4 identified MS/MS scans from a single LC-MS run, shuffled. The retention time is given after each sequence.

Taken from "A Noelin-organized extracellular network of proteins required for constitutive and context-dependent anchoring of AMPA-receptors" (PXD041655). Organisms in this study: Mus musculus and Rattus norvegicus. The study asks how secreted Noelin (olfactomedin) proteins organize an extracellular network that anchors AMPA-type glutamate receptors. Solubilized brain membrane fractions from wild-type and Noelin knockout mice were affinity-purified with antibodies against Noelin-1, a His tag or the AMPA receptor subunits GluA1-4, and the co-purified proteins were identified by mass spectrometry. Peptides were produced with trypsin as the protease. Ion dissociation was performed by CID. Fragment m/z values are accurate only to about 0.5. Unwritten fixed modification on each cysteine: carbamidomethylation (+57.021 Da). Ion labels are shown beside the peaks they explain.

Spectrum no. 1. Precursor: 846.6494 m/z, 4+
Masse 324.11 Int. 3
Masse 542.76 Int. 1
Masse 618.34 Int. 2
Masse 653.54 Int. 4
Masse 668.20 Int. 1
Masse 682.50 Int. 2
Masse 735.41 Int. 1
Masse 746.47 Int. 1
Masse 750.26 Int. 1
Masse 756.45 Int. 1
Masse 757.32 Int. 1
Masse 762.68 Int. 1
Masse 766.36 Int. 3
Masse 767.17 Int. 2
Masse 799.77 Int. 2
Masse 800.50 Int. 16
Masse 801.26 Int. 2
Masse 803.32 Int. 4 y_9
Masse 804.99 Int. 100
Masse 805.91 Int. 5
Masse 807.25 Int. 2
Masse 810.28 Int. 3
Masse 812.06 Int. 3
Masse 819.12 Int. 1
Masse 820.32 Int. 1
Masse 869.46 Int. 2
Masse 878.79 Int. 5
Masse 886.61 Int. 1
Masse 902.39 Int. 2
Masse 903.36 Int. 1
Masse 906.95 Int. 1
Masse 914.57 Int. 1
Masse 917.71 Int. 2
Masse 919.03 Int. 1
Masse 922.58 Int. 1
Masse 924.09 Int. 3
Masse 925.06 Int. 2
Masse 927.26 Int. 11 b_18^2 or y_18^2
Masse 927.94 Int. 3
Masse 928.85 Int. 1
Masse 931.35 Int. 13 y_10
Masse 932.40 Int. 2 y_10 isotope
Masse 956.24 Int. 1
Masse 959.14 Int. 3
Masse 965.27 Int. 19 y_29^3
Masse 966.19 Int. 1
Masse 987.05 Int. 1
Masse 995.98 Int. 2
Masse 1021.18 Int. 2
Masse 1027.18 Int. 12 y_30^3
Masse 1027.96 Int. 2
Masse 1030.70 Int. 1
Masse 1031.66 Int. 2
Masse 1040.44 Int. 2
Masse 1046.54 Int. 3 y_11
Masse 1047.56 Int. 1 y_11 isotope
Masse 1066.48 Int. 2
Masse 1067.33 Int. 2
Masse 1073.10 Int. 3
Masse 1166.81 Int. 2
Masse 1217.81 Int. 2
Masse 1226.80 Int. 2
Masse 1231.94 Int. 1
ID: APHWTSASLTEAAAHPHSPEMKDQGGAGEGLSR (high)
RT (min): 43.4

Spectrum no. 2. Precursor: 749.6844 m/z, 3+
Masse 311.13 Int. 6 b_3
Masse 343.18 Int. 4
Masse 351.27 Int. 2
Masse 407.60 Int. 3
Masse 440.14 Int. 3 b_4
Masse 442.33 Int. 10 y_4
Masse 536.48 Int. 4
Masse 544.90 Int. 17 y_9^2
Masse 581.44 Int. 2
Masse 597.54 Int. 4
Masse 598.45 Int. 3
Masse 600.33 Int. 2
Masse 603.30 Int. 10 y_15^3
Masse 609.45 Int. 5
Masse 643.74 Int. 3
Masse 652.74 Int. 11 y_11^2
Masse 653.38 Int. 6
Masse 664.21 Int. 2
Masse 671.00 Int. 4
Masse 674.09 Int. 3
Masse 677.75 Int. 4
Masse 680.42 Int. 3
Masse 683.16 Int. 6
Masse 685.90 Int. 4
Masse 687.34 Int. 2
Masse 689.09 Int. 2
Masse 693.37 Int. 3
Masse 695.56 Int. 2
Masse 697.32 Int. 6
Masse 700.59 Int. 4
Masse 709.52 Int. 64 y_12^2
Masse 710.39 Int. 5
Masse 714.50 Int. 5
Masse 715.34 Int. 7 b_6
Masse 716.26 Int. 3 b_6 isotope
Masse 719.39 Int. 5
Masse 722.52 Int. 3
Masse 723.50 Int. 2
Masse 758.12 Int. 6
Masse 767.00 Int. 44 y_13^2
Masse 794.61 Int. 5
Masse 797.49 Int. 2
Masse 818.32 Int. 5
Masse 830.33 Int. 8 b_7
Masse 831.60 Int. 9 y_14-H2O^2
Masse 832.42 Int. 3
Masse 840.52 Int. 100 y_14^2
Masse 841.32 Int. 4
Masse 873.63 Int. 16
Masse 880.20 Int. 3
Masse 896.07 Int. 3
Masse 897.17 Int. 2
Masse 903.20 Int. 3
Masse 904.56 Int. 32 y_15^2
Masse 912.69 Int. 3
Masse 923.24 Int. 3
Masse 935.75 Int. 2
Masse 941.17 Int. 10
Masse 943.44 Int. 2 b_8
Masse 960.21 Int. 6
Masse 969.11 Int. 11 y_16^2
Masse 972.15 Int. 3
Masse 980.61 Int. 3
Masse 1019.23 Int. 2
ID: (-17.03)-QAQEKFDLSENCSERPGLR (high)
RT (min): 44.7

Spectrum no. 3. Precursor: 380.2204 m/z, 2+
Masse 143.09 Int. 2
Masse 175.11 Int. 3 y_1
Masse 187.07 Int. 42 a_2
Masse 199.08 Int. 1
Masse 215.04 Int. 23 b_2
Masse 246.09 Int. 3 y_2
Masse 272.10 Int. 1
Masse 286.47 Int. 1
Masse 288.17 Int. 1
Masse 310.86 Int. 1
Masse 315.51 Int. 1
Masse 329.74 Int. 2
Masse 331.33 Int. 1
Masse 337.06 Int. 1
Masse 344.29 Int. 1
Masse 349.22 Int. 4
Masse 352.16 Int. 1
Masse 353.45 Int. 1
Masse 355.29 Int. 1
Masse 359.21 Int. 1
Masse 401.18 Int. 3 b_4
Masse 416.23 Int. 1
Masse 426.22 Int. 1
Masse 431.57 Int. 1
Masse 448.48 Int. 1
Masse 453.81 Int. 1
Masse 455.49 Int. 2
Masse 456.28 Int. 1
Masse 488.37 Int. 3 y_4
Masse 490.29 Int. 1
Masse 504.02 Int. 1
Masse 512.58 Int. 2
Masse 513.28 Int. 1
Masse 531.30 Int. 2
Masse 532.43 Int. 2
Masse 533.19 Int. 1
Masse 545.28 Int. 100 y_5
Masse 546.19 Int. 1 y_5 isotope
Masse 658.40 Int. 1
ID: TLGEIAR (high)
RT (min): 28.5

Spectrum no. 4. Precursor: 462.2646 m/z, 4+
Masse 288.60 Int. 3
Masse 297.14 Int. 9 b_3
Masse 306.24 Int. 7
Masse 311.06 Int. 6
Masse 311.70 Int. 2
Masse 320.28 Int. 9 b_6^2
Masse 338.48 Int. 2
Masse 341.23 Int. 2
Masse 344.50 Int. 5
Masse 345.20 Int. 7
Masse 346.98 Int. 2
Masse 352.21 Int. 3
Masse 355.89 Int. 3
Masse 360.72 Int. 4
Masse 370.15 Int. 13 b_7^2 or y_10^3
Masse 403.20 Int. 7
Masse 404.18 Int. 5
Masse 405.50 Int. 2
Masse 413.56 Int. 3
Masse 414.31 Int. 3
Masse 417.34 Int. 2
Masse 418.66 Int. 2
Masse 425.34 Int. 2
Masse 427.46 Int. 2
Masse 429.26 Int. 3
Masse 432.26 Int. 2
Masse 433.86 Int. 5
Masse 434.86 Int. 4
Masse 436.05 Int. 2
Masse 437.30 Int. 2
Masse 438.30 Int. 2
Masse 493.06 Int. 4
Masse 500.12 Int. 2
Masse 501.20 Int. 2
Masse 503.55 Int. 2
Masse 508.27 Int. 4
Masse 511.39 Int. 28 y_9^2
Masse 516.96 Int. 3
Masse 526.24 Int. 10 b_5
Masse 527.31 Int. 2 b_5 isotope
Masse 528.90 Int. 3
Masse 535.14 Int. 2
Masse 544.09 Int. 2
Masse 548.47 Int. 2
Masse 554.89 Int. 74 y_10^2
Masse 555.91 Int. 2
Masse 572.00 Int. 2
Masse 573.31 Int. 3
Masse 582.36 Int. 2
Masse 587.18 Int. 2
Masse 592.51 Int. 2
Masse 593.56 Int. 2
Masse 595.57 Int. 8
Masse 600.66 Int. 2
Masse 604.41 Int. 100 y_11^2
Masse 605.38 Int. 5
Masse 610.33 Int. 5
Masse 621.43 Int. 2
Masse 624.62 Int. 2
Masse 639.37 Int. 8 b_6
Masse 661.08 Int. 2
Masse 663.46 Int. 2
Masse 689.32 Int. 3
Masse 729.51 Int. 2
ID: KPAQTLVSPSHLLTEPK (high)
RT (min): 43.3